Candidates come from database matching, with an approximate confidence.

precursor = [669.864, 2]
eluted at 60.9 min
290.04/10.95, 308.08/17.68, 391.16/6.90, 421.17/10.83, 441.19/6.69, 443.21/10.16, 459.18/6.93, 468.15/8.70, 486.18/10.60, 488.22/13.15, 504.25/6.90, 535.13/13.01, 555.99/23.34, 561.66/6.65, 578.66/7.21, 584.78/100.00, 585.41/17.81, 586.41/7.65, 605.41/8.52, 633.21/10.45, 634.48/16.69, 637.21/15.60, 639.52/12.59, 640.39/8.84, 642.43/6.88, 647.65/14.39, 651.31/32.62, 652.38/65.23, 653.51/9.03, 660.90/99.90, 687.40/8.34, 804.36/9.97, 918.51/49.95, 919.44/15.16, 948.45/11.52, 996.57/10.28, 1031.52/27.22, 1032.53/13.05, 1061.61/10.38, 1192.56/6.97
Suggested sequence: AVHLNEANVLMK [confident]
Chemical formula: C58H99N17O17S | Calculated mass: 1337.7126 Da | Bond coverage: 8 of 11 | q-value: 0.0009 | Neutral mass: 1337.713 Da
Fragment matches:
m/z 391.16: y(3)
m/z 804.36: y(7)
m/z 918.51: y(8)
m/z 1031.52: y(9)
m/z 584.78: y(10)^2+
m/z 634.48: y(11)^2+
m/z 308.08: b(3)
m/z 421.17: b(4)
m/z 535.13: b(5)
m/z 948.45: b(9)
m/z 1061.61: b(10)
m/z 1192.56: b(11)
m/z 290.04: b(3)-H2O
m/z 660.90: precursor-H2O^2+
m/z 919.44: y(8) isotope
m/z 1032.53: y(9) isotope

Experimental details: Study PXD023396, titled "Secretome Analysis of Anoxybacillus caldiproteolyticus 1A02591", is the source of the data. The sample was prepared from Thermaerobacillus caldiproteolyticus. The sample: strain: 1A02591; material: culture supernatant (secretome); medium: casein medium (0.3% casein, 0.2% yeast extract, artificial seawater, pH 7.5); time: 12 h growth at 55°C; extract: TCA/acetone precipitated proteins, trypsin digest; genome: JAEILW000000000. Protease used: trypsin. Fragment spectra were generated by CID and measured on LTQ Orbitrap Elite. The fragment scans are low resolution (about ±0.5 m/z).